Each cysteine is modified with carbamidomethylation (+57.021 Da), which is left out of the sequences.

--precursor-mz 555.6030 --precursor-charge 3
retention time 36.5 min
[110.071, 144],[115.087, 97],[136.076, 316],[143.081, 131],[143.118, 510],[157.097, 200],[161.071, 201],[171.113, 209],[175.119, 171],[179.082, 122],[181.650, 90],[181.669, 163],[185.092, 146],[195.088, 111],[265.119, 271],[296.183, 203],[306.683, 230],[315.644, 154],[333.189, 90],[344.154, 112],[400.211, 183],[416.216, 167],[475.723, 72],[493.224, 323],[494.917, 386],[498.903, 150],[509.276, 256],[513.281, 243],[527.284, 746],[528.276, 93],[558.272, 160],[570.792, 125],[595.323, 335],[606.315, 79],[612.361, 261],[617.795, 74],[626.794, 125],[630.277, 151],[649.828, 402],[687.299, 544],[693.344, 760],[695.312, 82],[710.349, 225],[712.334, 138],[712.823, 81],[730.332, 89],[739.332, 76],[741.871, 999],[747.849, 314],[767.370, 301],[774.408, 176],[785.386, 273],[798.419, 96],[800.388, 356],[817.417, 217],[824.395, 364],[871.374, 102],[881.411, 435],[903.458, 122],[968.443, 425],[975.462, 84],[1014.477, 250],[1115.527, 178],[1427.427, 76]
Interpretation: AVANGHTDVLGHCTGR (firm)
PTMs: only the fixed ones
Calculated mass: 1663.7849 Da
Precursor error: +1.4 ppm
Explained intensity: 29%
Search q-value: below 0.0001
From protein: Polymerase/histidinol phosphatase N-terminal domain-containing protein (Rv3856c, P96221)
Residues: 216-231
Organism: Mycobacterium tuberculosis
Measured neutral mass: 1663.787 Da
Order not fixed by the main ion series: A1-V2, N4-G5, D8-V9, T14-G15
Identified fragments: {"immonium H": 110.071, "a2": 143.118, "b2": 171.113, "y1": 175.119, "y5++": 315.644, "y3": 333.189, "y6++": 344.154, "y4": 493.224, "y14+++": 498.903, "y10++": 558.272, "y11-H2O++": 617.795, "y11++": 626.794, "y5": 630.277, "y6": 687.299, "y13++": 712.334, "y14-NH3++": 739.332, "y14++": 747.849, "y7": 800.388, "y9": 1014.477, "y10": 1115.527}

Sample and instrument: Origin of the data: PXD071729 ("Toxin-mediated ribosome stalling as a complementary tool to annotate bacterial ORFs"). The sample analysed here came from Mycobacterium tuberculosis H37Rv. Cultures induced with anhydrotetracycline 36 h, labelled with azidohomoalanine 12 h; newly synthesized proteins captured on alkyne click-chemistry resin, on-column trypsin digestion; label-free LC-MS/MS on Orbitrap Eclipse. The peptides come from proteins digested with trypsin. Acquired on Orbitrap Eclipse.